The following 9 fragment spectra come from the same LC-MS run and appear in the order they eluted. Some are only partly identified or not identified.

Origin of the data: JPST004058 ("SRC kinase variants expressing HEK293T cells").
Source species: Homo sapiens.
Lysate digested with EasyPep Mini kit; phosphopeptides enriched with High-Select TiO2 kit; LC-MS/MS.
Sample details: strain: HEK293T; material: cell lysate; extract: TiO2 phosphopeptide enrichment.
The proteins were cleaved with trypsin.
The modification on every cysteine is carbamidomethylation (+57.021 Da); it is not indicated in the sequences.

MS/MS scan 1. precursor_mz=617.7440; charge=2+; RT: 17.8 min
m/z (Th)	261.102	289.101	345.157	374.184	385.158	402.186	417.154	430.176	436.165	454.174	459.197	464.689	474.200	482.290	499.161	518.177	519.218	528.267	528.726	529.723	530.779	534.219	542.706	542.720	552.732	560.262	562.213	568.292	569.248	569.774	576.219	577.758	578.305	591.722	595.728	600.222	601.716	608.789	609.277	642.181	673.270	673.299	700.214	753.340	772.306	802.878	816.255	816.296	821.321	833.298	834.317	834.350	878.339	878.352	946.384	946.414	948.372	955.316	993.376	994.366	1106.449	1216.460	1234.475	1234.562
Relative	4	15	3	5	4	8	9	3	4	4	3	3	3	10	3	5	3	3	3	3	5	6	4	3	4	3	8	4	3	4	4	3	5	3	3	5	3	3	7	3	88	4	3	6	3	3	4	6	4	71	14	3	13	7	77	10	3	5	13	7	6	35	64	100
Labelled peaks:
mz,ion
576.22,y4
673.27,y5 +P
833.30,y6 +C
417.15,y6^2
946.38,y7 +I
289.10,b2 +CQ
402.19,b3 +I
562.21,b4 +C
464.69,y7-18^2
528.73,y8-18^2
385.16,b3-17
955.32,b7-18
261.10,a2
374.18,a3
534.22,a4
1234.48,p
499.16,internal PY[Phospho]AS
Peptide: CQICPY[Phospho]ASR
Probability: 0.50
Lower-ranked matches: CQLCPY[Phospho]ASR 0.50
Leucine and isoleucine cannot be told apart here.
Neutral mass: 1233.473 Da

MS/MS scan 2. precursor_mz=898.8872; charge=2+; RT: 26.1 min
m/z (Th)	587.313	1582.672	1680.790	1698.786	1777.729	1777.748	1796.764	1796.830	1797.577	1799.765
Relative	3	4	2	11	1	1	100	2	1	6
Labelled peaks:
mz,ion
587.31,y5
1582.67,y12
1796.76,p
Peptide: VDNLTY[Phospho]RTS[Phospho]PDSLR
Probability: 0.35
Lower-ranked matches: VDNLT[Phospho]YRTS[Phospho]PDSLR 0.05; VDNLTYRT[Phospho]S[Phospho]PDSLR 0.05; VDNLTY[Phospho]RT[Phospho]SPDSLR 0.05
Too few site-determining ions to place the modification firmly.
Neutral mass: 1795.760 Da

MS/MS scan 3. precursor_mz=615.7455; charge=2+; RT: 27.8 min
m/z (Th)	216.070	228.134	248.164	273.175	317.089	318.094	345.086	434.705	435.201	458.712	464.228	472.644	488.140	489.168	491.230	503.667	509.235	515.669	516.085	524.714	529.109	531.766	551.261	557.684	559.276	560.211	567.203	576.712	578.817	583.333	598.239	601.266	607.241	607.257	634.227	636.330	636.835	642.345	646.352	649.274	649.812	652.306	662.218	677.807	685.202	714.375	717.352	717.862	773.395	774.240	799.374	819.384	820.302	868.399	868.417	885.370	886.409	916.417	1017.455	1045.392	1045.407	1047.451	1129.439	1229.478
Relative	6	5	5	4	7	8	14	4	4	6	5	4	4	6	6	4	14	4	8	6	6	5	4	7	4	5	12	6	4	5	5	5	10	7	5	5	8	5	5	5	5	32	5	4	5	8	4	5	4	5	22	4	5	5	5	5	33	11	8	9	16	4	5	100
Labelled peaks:
mz,ion
464.23,y4
551.26,y5 +S
652.31,y6 +T
799.37,y7 +F
886.41,y8 +S
1129.44,y9 +Y[Phospho]
345.09,b2 +TY[Phospho]
868.40,y8-18
434.71,y8-18^2
662.22,b5-18
317.09,a2
Peptide: TY[Phospho]SFTSAMSR
Probability: 0.99
Modifications: phosphorylation on Y2 | Bond coverage: 6 of 9 | Organism: Homo sapiens | Neutral mass: 1229.476 Da | Order taken from the database: A7-R10

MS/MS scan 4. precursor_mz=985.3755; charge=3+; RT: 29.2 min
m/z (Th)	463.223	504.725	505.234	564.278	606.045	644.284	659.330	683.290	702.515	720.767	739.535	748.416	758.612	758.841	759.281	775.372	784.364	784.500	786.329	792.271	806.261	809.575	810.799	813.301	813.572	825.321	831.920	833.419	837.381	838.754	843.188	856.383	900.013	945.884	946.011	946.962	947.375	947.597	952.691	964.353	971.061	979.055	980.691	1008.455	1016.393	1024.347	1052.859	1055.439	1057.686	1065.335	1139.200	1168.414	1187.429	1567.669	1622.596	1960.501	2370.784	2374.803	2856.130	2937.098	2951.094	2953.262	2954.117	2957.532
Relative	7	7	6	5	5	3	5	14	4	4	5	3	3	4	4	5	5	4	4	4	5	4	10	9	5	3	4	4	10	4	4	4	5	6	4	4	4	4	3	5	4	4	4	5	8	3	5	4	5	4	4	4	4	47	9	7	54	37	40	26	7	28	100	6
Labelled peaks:
mz,ion
463.22,y5
837.38,y9
1008.46,y12 +GGG
504.73,y12^2
786.33,y18^2
1055.44,y23^2
1065.34,b12
2954.12,p
Peptide: GGGGY[Phospho]GGSGDGYNGFGNDGGYGGGGPGYSGGSR
Probability: 0.50
Lower-ranked matches: GGGGYGGSGDGY[Phospho]NGFGNDGGYGGGGPGYSGGSR 0.05
Too few site-determining ions to place the modification firmly.
Neutral mass: 2953.105 Da

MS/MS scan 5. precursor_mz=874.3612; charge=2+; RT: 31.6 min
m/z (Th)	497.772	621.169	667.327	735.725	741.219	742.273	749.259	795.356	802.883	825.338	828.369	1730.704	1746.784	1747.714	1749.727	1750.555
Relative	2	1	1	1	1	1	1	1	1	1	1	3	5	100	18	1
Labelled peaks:
mz,ion
828.37,y6
1747.71,p
Peptide: YREDY[Phospho]IEPALY[Phospho]R
Probability: 0.55
Neutral mass: 1746.708 Da

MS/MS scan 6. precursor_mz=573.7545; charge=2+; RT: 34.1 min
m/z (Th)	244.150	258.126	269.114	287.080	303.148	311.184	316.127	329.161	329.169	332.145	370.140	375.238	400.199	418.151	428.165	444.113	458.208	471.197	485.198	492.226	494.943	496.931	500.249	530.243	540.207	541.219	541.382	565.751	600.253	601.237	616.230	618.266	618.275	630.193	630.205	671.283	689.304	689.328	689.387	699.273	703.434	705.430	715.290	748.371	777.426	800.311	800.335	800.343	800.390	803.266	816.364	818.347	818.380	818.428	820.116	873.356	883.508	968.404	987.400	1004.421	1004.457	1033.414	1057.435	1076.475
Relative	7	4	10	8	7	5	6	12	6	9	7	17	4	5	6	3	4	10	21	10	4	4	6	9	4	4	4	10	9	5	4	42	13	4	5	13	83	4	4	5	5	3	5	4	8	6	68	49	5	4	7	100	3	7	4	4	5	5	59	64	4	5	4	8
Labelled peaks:
mz,ion
375.24,y3 +LSR
618.27,y4 +Y[Phospho]
689.30,y5 +A
818.35,y6 +E
1004.42,y7 +W
329.16,b3 +AAW
458.21,b4 +E
600.25,y4-18
601.24,y4-17
671.28,y5-18
800.34,y6-18
987.40,y7-17
1057.44,y8-18
258.13,internal AW
316.13,internal WE
Peptide: AAWEAY[Phospho]LSR
Probability: 0.99
Modifications: phosphorylation on Y6 | Bond coverage: 5 of 8 | Organism: Homo sapiens | Neutral mass: 1145.494 Da | Order taken from the database: L7-R9

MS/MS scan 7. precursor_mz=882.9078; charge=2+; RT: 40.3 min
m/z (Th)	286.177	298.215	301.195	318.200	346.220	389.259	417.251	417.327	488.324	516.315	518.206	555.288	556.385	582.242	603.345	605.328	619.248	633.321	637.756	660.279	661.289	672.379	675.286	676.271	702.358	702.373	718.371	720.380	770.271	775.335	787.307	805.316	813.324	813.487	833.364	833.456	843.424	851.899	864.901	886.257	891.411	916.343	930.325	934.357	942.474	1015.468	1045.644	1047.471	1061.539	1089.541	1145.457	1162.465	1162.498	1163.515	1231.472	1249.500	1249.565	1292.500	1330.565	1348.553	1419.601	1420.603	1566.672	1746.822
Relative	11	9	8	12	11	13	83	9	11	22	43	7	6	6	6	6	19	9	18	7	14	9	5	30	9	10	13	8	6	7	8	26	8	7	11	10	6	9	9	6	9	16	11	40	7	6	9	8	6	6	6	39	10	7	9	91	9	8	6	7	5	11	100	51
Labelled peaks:
mz,ion
518.21,y3 +Y[Phospho]QK
619.25,y4 +T
676.27,y5 +G
805.32,y6 +E
934.36,y7 +E
1162.47,y9 +DL
1249.50,y10 +S
1348.55,y11 +V
1419.60,y12 +A
1566.67,y13 +F
833.36,y14^2 +V
417.25,b4
516.32,b5 +V
603.35,b6 +S
718.37,b7 +D
1089.54,b10 +LEE
787.31,y6-18
916.34,y7-18
1145.46,y9-17
1231.47,y10-18
1330.57,y11-18
775.34,y13-17^2
488.32,a5
Peptide: VVFAVSDLEEGTY[Phospho]QK
Probability: 0.99
Modifications: phosphorylation on Y13 | Bond coverage: 12 of 14 | Organism: Homo sapiens | Neutral mass: 1763.801 Da | Order taken from the database: Y13-K15

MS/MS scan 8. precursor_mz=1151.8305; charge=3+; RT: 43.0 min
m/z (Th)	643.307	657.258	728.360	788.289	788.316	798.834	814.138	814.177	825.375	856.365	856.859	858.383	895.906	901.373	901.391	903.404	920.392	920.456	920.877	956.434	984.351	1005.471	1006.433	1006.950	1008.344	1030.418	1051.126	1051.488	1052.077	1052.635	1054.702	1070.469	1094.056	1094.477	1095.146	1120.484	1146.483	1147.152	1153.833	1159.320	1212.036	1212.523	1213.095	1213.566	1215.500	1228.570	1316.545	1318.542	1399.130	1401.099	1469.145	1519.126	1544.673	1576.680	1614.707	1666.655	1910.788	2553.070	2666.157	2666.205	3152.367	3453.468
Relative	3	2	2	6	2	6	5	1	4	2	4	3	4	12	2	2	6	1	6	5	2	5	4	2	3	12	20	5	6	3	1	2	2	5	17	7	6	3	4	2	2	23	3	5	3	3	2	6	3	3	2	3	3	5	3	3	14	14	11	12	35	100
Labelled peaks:
mz,ion
1146.48,y9
798.83,y13^2
920.39,y15^2 +EN
1910.79,y16 +A
1212.52,y21^2
2553.07,y22 +E
2666.16,y23 +L
1051.13,y27^3
657.26,b5
788.29,b6 +M
901.37,b7 +L
1030.42,b8 +E
1215.50,b10 +GQ
1316.55,b11 +T
1614.71,b14 +QVA
1519.13,y26-17^2
3453.47,p
Peptide: [Acetyl]-MEPEQMLEGQTQVAENPHSEY[Phospho]GLTDNVER
Probability: 0.90
Modifications: acetylation on the N-terminus and phosphorylation on Y21 | Bond coverage: 11 of 28 | Organism: Homo sapiens | Neutral mass: 3452.470 Da | Order taken from the database: M1-E2, P3-Q5, G9-Q10, Q12-V13, E15-N16, P17-E20, Y21-R29

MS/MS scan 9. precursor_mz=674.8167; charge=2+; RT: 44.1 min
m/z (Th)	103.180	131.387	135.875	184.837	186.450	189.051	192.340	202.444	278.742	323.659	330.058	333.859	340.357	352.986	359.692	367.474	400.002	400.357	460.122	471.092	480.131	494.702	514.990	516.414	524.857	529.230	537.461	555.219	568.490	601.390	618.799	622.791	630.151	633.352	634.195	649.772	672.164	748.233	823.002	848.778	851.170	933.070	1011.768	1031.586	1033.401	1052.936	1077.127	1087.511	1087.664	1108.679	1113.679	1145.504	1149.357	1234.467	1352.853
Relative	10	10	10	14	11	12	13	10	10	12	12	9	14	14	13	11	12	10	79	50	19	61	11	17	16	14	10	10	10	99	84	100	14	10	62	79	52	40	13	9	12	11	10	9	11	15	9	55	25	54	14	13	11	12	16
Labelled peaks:
mz,ion
601.39,y5
1087.51,y8 +Y[Phospho]EN
634.20,b4
748.23,b5 +N
Peptide: NFY[Phospho]ENLIDLK
Probability: 0.90
Modifications: phosphorylation on Y3 | Bond coverage: 3 of 9 | Organism: Homo sapiens | Neutral mass: 1347.619 Da | Order taken from the database: N1-F2, Y3-E4, L6-K10